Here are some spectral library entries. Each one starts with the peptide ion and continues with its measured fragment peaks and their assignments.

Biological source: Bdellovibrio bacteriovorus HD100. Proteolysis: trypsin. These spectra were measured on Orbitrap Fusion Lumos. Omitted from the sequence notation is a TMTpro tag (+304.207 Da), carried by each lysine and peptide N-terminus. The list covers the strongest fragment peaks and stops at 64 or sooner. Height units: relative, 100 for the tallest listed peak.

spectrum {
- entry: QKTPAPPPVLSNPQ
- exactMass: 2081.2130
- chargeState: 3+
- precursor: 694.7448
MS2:
226.822 [100];
227.103 [5] [y2-NH3];
230.170 [8];
244.129 [87] [y2];
291.434 [5];
305.215 [9] [tag ion];
324.120 [10];
363.240 [8];
388.288 [8];
391.234 [15] [int. PPPV];
411.260 [6];
419.258 [7];
433.271 [9] [b1];
446.950 [5];
451.319 [19];
476.286 [7];
483.814 [24] [b3++];
518.343 [7];
532.339 [24] [b4++];
534.782 [6];
536.249 [5];
553.862 [16];
555.792 [6];
567.860 [90] [b5++];
594.391 [12];
616.387 [15] [b6++];
654.889 [16];
657.739 [6];
664.911 [7] [b7++];
667.411 [12];
687.380 [6];
745.460 [9];
762.973 [14] [b9++];
827.960 [8];
829.219 [11];
966.624 [8] [b3];
1049.896 [7];
1050.898 [8];
1106.712 [8] [a5];
1134.709 [36] [b5];
1155.899 [7];
1285.688 [6]
}
Probability correct: 0.99

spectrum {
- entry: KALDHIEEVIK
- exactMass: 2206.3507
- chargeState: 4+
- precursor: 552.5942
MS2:
110.071 [17] [imm H];
221.084 [2];
225.099 [2];
226.815 [20];
226.831 [13];
230.170 [4];
233.180 [2];
239.095 [3];
240.095 [3];
259.092 [3] [int. EE];
299.062 [3];
305.215 [5] [tag ion];
355.069 [3];
356.070 [9];
372.177 [3] [int. IEE];
382.580 [11];
391.578 [3];
391.912 [30] [b5+++];
404.781 [4] [b2++];
420.276 [4];
429.608 [6] [b6+++];
451.319 [45] [y1];
461.322 [5] [b3++];
469.835 [3];
472.621 [27] [b7+++];
515.635 [25] [b8+++];
518.835 [100] [b4++];
564.403 [31] [y2];
573.367 [15];
587.364 [58] [b5++];
618.414 [2];
629.912 [2];
633.373 [2];
643.905 [3] [b6++];
663.472 [8] [y3];
683.900 [2];
689.453 [2];
695.391 [2];
697.893 [9];
708.428 [5] [b7++];
731.422 [2];
745.220 [2];
747.430 [1];
747.934 [3];
772.948 [4] [b8++];
792.513 [8] [y4];
822.483 [2] [b9++];
836.571 [1];
875.530 [2];
879.534 [3];
881.546 [2];
903.548 [3] [y5-H2O];
921.555 [8] [y5];
943.047 [2];
1012.591 [2];
1016.599 [2];
1036.660 [3] [b4];
1156.005 [2];
1906.465 [1]
}
Probability correct: 0.99

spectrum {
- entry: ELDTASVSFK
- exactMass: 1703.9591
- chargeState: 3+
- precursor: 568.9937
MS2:
120.081 [12] [imm F];
159.112 [11];
207.113 [17] [int. SF-CO];
226.818 [21];
226.833 [3];
230.170 [4];
233.180 [4];
235.108 [3] [int. SF];
242.113 [11];
256.128 [6] [int. SVS-H2O];
274.139 [3] [int. SVS];
299.698 [8] [y2++];
305.214 [8] [tag ion];
331.687 [4];
355.195 [3];
359.208 [7];
368.215 [4];
373.206 [18];
382.211 [14];
388.288 [5];
394.727 [12];
406.262 [3] [a1];
408.724 [13];
434.256 [34] [b1];
443.235 [21];
450.316 [4];
451.319 [100] [y1];
452.240 [10];
461.245 [8];
487.777 [5];
519.348 [2] [a2];
529.331 [4] [b2-H2O];
546.340 [2];
547.340 [30] [b2];
597.384 [3];
598.388 [62] [y2];
624.333 [11];
661.365 [3];
662.367 [89] [b3];
667.411 [6] [y3-H2O];
684.417 [6];
685.419 [96] [y3];
719.383 [5];
735.421 [4] [a4];
745.404 [31] [b4-H2O];
755.372 [6];
762.415 [3];
763.414 [46] [b4];
784.488 [9] [y4];
790.427 [2];
806.456 [6] [a5];
816.440 [6] [b5-H2O];
826.412 [2];
833.449 [2];
834.452 [30] [b5];
871.520 [6] [y5];
885.460 [2];
893.489 [5] [a6];
902.473 [5];
903.473 [80] [b6-H2O];
921.484 [30] [b6];
1002.548 [2] [b7-H2O];
1089.576 [6] [b8-H2O];
1156.087 [1]
}
Probability correct: 0.99

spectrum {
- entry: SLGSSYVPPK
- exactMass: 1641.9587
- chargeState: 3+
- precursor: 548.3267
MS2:
136.076 [69] [imm Y];
211.475 [5];
226.822 [63];
230.170 [14];
233.179 [8];
235.280 [4];
252.515 [4];
274.690 [75] [y2++];
305.214 [27] [tag ion];
323.216 [91] [y3++];
325.702 [4];
350.701 [16];
359.706 [11];
364.251 [5] [a1];
376.254 [7];
388.287 [27];
392.246 [15] [b1];
404.253 [6];
418.299 [7];
451.319 [100] [y1];
461.305 [8];
461.768 [7];
489.334 [6];
505.329 [19] [b2];
519.308 [7];
562.352 [18] [b3];
573.048 [5];
576.333 [6];
589.321 [6];
631.374 [11] [b4-H2O];
644.423 [6];
645.425 [95] [y3];
649.383 [25] [b4];
661.419 [6];
669.891 [6];
686.620 [5];
689.415 [10];
698.605 [5];
708.421 [12] [a5];
718.405 [67] [b5-H2O];
735.416 [6];
736.415 [87] [b5];
741.427 [8];
743.941 [6];
745.488 [9];
853.471 [5];
871.482 [38] [a6];
881.471 [25] [b6-H2O];
899.479 [64] [b6];
932.171 [4];
998.554 [11] [b7];
1250.654 [5];
1332.736 [5];
1453.091 [5]
}
Probability correct: 0.99